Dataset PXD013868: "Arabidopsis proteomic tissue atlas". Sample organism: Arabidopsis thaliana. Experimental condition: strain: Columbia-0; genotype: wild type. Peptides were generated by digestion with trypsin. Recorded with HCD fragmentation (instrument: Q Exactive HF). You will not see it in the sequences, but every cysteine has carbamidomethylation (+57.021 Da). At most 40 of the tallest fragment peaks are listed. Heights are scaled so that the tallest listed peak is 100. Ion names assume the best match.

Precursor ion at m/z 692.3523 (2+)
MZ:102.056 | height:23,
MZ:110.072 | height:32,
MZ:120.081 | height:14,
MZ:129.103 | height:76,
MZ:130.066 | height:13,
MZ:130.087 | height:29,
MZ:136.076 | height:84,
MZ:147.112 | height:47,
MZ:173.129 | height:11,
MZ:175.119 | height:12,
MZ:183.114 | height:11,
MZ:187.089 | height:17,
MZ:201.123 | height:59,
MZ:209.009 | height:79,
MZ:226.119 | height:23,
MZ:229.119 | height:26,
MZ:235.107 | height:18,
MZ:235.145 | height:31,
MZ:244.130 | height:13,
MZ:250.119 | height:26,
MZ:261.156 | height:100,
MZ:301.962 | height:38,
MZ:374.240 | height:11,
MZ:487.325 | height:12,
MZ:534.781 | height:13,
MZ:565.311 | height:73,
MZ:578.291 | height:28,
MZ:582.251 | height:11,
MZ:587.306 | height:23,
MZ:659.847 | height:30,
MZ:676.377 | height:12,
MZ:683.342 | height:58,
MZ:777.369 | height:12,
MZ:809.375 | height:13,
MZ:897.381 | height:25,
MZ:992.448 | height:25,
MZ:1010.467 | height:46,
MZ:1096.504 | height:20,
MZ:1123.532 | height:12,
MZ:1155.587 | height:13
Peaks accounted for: y1 = 147.11, y2 = 261.16, y3 = 374.24, y4 = 487.33, y8^2+ = 534.78, y9 = 1155.59, y9^2+ = 578.29, b2 = 229.12, b5 = 582.25, b7 = 897.38, b8 = 1010.47, b9 = 1123.53, y1-H2O = 129.10, y1-NH3 = 130.09, y2-NH3 = 244.13, b8-H2O = 992.45, a1 = 102.06, a2 = 201.12, precursor-H2O^2+ = 683.34, imm H = 110.07
Matches:
- EVSHEWELINK | 99%
Chemical formula: C62H94N16O20
Theoretical neutral mass: 1382.6830 Da
Matched intensity: 54%
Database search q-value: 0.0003
Precursor neutral mass: 1382.690 Da